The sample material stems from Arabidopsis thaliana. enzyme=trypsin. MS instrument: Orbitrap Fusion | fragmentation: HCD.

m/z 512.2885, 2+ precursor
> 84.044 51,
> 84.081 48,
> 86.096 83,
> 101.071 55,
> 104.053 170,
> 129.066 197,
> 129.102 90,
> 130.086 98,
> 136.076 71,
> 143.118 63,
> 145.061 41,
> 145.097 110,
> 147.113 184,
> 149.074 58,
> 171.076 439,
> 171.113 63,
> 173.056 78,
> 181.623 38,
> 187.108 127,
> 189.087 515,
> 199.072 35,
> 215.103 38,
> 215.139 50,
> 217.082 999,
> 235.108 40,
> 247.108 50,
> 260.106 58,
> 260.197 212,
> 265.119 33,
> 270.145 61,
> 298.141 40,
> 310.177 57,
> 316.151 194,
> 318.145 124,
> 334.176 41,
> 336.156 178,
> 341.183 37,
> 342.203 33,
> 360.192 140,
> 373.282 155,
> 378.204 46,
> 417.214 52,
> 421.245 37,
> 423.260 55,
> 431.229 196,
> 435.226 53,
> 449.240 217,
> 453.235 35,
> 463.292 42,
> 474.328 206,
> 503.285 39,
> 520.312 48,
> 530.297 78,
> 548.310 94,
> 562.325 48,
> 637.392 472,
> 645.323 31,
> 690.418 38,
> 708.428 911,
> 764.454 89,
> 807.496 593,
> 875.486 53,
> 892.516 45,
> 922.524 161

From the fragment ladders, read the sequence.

Precursor: m/z 512.2885; charge: 2+; neutral mass: 1022.562 Da.

y ladder from the C-terminus, baseline water + proton = 19.018:
y1 147.113: +128.095 = K
y2 260.197: +113.084 = L/I
y3 373.282: +113.085 = L/I
y4 474.328: +101.046 = T
y5 637.392: +163.064 = Y
y6 708.428: +71.036 = A
y7 807.496: +99.068 = V
y8 922.524: +115.028 = D
Taking the last y ion from MH+ leaves 101.05 = T

From the N-terminus, the b series, with one proton (1.007) as its origin:
b2 217.082: +216.075 = a gap that could be C + L/I, or D + T, or E + S
b3 316.151: +99.069 = V

Match = TDVAYTLIK, mass (calc.) = 1022.565 Da. The masses do not tell L from I, so that choice is not read from the ladders.

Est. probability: 99%
Peak annotations:
- 84.081: Imm-K-NH3
- 86.096: Imm-L/I
- 129.102: y1-H2O
- 130.086: y1-NH3
- 136.076: Imm-Y
- 143.118: internal-VA-CO
- 147.113: y1
- 171.113: internal-VA
- 187.108: internal-DV-CO
- 189.087: a2
- 199.072: b2-H2O
- 215.103: internal-DV
- 215.139: internal-TL
- 217.082: b2
- 235.108: internal-AY
- 247.108: internal-YT-H2O
- 260.197: y2
- 265.119: internal-YT
- 298.141: b3-H2O
- 316.151: b3
- 318.145: internal-AYT-H2O
- 334.176: internal-VAY
- 336.156: internal-AYT
- 360.192: internal-YTL-H2O
- 373.282: y3
- 378.204: internal-YTL
- 435.226: internal-VAYT
- 449.240: internal-AYTL
- 474.328: y4
- 503.285: prec-H2O²⁺
- 637.392: y5
- 690.418: y6-H2O
- 708.428: y6
- 807.496: y7
- 922.524: y8